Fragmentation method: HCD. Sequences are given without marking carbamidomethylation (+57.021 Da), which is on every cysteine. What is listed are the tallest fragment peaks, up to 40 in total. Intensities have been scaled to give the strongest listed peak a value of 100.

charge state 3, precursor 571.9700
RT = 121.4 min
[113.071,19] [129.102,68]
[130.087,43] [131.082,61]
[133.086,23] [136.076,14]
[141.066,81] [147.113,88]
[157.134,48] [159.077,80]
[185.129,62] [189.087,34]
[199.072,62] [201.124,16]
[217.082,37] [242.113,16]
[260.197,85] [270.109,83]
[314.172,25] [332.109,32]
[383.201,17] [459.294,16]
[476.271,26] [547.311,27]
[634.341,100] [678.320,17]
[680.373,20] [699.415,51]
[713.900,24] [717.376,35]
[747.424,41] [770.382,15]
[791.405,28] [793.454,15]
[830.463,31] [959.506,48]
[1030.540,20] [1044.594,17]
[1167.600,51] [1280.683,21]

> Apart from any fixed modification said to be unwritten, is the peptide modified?
No.

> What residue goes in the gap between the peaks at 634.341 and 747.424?
They sit 113.083 apart, and that matches leucine or isoleucine (L/I) (residue mass 113.084).

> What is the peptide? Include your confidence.
ASEPERPSILSASELK
ID confidence: good, 90%

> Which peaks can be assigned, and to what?
147.113: y1
260.197: y2
476.271: y4
547.311: y5
634.341: y6
747.424: y7
1044.594: y10
713.900: y13(2+)
159.077: b2
1167.600: b11
129.102: y1-H2O
130.087: y1-NH3
141.066: b2-H2O
270.109: b3-H2O
131.082: a2
189.087: internal SE-CO
199.072: internal SE-H2O
201.124: internal SI
217.082: internal SE
383.201: internal PER
680.373: internal PERPSI

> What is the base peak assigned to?
m/z 634.341: y6, the last 6 residues (SASELK), charge 1+.

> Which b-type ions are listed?
b2 and b11.